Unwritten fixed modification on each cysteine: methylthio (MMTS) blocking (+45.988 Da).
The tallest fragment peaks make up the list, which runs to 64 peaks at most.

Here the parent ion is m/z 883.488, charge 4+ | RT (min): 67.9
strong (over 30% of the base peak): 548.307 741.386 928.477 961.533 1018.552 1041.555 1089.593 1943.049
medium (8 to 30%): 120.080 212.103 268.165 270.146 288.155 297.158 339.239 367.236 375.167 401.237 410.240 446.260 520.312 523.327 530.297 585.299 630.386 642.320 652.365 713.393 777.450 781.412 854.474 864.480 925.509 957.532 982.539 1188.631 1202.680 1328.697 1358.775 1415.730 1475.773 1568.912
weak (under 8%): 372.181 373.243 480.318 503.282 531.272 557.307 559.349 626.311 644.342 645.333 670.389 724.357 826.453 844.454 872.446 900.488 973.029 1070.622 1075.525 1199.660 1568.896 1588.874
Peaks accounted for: y4 446.260; y5 +I 559.349; y6 +A 630.386; y7 +F 777.450; y8 +S 864.480; y9 +P 961.533; y10 +G 1018.552; y11 +A 1089.593; y12 +I 1202.680; y14 +GV 1358.775; y16 +PI 1568.912; y19 +PNY 1943.049; b3 +SSL 288.155; b4 +L 401.237; b5 +F 548.307; b8 +PAQ 844.454; b9 +I 957.532; b10 +L 1070.622; b11 +E 1199.660; b12 +E 1328.697; b13 +F 1475.773; b14 +L 1588.874; b3-H2O 270.146; b5-H2O 530.297; b8-H2O 826.453; a4 373.243; a5 520.312; int PN 212.103; int PIG 268.165; int PAQ 297.158; int PIGV 367.236; int LEE 372.181; int PNY 375.167; int PAQI 410.240; int PIGVI 480.318; int PAQIL 523.327; int PNYPI 585.299; int PNYPIG 642.320; int PSFAIE 645.333; int PAQILE 652.365; imm. F 120.080
Proposed peptide: SSLLFPAQILEEFLPNYPIGVIAGPSFAIEVAK
ID confidence: 0.99
Alternative assignments: none
Modified residues: none | Chemical formula: C169H260N36O46 | Matched intensity: 72% | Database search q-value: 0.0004 | From protein: Glycerol-3-phosphate dehydrogenase [NAD(+)], glycosomal (GPD, P90593) | Residues: 123-155

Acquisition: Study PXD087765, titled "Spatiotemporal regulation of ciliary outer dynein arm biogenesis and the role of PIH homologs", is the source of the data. Source organism: Trypanosoma brucei. The sample: genotype: PIH1D1 RNAi knockdown. Protease for the digest: trypsin. The experiment used TripleTOF 5600 as its mass spectrometer.